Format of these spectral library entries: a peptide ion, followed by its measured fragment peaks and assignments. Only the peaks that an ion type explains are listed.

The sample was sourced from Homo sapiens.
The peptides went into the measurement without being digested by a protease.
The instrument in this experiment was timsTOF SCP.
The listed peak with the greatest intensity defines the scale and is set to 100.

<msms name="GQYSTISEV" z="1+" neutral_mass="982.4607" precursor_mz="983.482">
<data>
<p mz="349.153" intensity="12" ion="b3"/>
<p mz="429.227" intensity="25" ion="y4-18"/>
<p mz="436.190" intensity="15" ion="b4"/>
<p mz="447.243" intensity="29" ion="y4"/>
<p mz="519.221" intensity="100" ion="b5-18"/>
<p mz="537.231" intensity="17" ion="b5"/>
<p mz="548.300" intensity="28" ion="y5"/>
<p mz="622.320" intensity="47" ion="a6"/>
<p mz="632.302" intensity="83" ion="b6-18"/>
<p mz="650.316" intensity="65" ion="b6"/>
<p mz="719.342" intensity="32" ion="b7-18"/>
<p mz="798.395" intensity="23" ion="y7"/>
<p mz="848.389" intensity="39" ion="b8-18"/>
<p mz="926.458" intensity="13" ion="y8"/>
</data>
</msms>
Match confidence: almost certain

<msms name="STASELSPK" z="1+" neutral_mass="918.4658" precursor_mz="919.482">
<data>
<p mz="244.167" intensity="25" ion="y2"/>
<p mz="260.131" intensity="8" ion="b3"/>
<p mz="270.108" intensity="6" ion="int. ASE-18"/>
<p mz="288.117" intensity="7" ion="int. ASE"/>
<p mz="331.200" intensity="74" ion="y3"/>
<p mz="389.166" intensity="11" ion="int. TASE"/>
<p mz="401.202" intensity="7" ion="int. ASEL"/>
<p mz="444.281" intensity="32" ion="y4"/>
<p mz="448.202" intensity="9" ion="a5"/>
<p mz="458.191" intensity="45" ion="b5-18"/>
<p mz="476.200" intensity="34" ion="b5"/>
<p mz="561.282" intensity="11" ion="a6"/>
<p mz="571.271" intensity="19" ion="b6-18"/>
<p mz="589.280" intensity="70" ion="b6"/>
<p mz="658.306" intensity="71" ion="b7-18"/>
<p mz="660.352" intensity="18" ion="y6"/>
<p mz="676.314" intensity="100" ion="b7"/>
<p mz="731.403" intensity="13" ion="y7"/>
<p mz="773.368" intensity="15" ion="b8"/>
<p mz="832.440" intensity="7" ion="y8"/>
<p mz="901.479" intensity="7" ion="p-18"/>
</data>
</msms>
Match confidence: almost certain

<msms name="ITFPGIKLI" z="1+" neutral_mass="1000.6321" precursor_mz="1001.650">
<data>
<p mz="242.185" intensity="2" ion="int. IK"/>
<p mz="268.167" intensity="6" ion="int. PGI"/>
<p mz="373.283" intensity="12" ion="y3"/>
<p mz="396.264" intensity="26" ion="int. PGIK"/>
<p mz="415.237" intensity="5" ion="int. FPGI"/>
<p mz="459.269" intensity="3" ion="b4"/>
<p mz="498.284" intensity="2" ion="b5-18"/>
<p mz="509.348" intensity="19" ion="int. PGIKL"/>
<p mz="516.287" intensity="8" ion="b5"/>
<p mz="601.373" intensity="3" ion="a6"/>
<p mz="611.353" intensity="5" ion="b6-18"/>
<p mz="629.362" intensity="3" ion="b6"/>
<p mz="640.440" intensity="100" ion="y6"/>
<p mz="757.465" intensity="15" ion="b7"/>
<p mz="787.511" intensity="11" ion="y7"/>
<p mz="842.548" intensity="9" ion="a8"/>
<p mz="852.528" intensity="6" ion="b8-18"/>
<p mz="870.544" intensity="44" ion="b8"/>
</data>
</msms>
Match confidence: almost certain

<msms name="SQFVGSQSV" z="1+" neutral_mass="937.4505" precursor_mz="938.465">
<data>
<p mz="273.122" intensity="10" ion="int. GSQ"/>
<p mz="304.169" intensity="10" ion="int. FVG"/>
<p mz="315.168" intensity="25" ion="y3-18"/>
<p mz="333.181" intensity="10" ion="y3"/>
<p mz="360.154" intensity="13" ion="int. GSQS"/>
<p mz="363.169" intensity="33" ion="b3"/>
<p mz="403.188" intensity="6" ion="y4-17"/>
<p mz="434.242" intensity="21" ion="a4"/>
<p mz="459.225" intensity="22" ion="y5-18"/>
<p mz="460.209" intensity="8" ion="y5-17"/>
<p mz="462.237" intensity="55" ion="b4"/>
<p mz="477.236" intensity="20" ion="y5"/>
<p mz="491.259" intensity="14" ion="a5"/>
<p mz="501.244" intensity="13" ion="b5-18"/>
<p mz="502.228" intensity="18" ion="b5-17"/>
<p mz="519.258" intensity="40" ion="b5"/>
<p mz="559.274" intensity="11" ion="y6-17"/>
<p mz="576.300" intensity="68" ion="y6"/>
<p mz="578.299" intensity="8" ion="a6"/>
<p mz="588.278" intensity="33" ion="b6-18"/>
<p mz="606.290" intensity="34" ion="b6"/>
<p mz="706.356" intensity="8" ion="a7"/>
<p mz="716.339" intensity="36" ion="b7-18"/>
<p mz="723.371" intensity="69" ion="y7"/>
<p mz="734.355" intensity="39" ion="b7"/>
<p mz="803.370" intensity="31" ion="b8-18"/>
<p mz="821.383" intensity="53" ion="b8"/>
<p mz="920.457" intensity="100" ion="p-18"/>
<p mz="921.443" intensity="18" ion="p-17"/>
</data>
</msms>
Match confidence: almost certain

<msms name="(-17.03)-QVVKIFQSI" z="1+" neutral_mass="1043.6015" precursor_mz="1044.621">
<data>
<p mz="228.172" intensity="5" ion="int. VK"/>
<p mz="276.136" intensity="3" ion="int. FQ"/>
<p mz="329.189" intensity="3" ion="y3-18"/>
<p mz="363.171" intensity="3" ion="int. FQS"/>
<p mz="389.224" intensity="13" ion="int. IFQ"/>
<p mz="438.271" intensity="19" ion="b4"/>
<p mz="476.260" intensity="12" ion="y4-18"/>
<p mz="517.314" intensity="5" ion="int. KIFQ"/>
<p mz="523.362" intensity="16" ion="a5"/>
<p mz="533.346" intensity="38" ion="b5-18"/>
<p mz="551.356" intensity="100" ion="b5"/>
<p mz="607.363" intensity="2" ion="y5"/>
<p mz="670.429" intensity="16" ion="a6"/>
<p mz="698.426" intensity="46" ion="b6"/>
<p mz="717.424" intensity="2" ion="y6-18"/>
<p mz="735.448" intensity="16" ion="y6"/>
<p mz="798.485" intensity="2" ion="a7"/>
<p mz="809.460" intensity="12" ion="b7-17"/>
<p mz="826.487" intensity="31" ion="b7"/>
<p mz="834.522" intensity="4" ion="y7"/>
<p mz="885.520" intensity="2" ion="a8"/>
<p mz="895.504" intensity="5" ion="b8-18"/>
<p mz="913.515" intensity="9" ion="b8"/>
<p mz="1026.608" intensity="11" ion="p-18"/>
</data>
</msms>
Match confidence: almost certain